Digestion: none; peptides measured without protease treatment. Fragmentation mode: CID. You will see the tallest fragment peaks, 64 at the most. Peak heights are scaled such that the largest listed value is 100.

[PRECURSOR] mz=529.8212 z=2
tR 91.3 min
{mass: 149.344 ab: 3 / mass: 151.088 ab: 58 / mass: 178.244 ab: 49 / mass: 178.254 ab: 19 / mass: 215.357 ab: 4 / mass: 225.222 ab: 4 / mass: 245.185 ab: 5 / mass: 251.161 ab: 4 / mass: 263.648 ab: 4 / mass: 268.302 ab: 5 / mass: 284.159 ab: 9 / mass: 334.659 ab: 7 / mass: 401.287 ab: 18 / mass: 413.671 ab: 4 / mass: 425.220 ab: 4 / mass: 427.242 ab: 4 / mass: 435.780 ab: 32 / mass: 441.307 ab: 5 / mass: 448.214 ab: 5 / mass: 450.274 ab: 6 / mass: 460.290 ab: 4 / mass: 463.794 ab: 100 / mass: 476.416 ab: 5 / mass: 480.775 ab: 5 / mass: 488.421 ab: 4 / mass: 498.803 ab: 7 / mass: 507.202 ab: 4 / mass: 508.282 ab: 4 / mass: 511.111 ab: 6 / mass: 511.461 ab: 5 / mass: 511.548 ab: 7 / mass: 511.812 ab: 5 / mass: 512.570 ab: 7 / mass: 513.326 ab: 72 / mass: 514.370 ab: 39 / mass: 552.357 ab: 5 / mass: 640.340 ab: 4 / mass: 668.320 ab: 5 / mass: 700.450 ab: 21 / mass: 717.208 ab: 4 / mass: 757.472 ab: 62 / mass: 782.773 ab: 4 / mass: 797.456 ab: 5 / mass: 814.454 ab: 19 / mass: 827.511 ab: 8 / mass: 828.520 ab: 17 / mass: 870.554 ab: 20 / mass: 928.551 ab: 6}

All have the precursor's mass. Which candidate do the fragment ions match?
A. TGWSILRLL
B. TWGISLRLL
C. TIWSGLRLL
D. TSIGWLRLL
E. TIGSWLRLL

D

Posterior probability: 99%
Identified fragments: {"757.472": "y6", "514.370": "y4", "435.780": "y7 2+", "700.450": "y5", "870.554": "y7", "814.454": "b7", "401.287": "y3", "284.159": "b3-H2O", "245.185": "y2", "640.340": "b6-H2O"}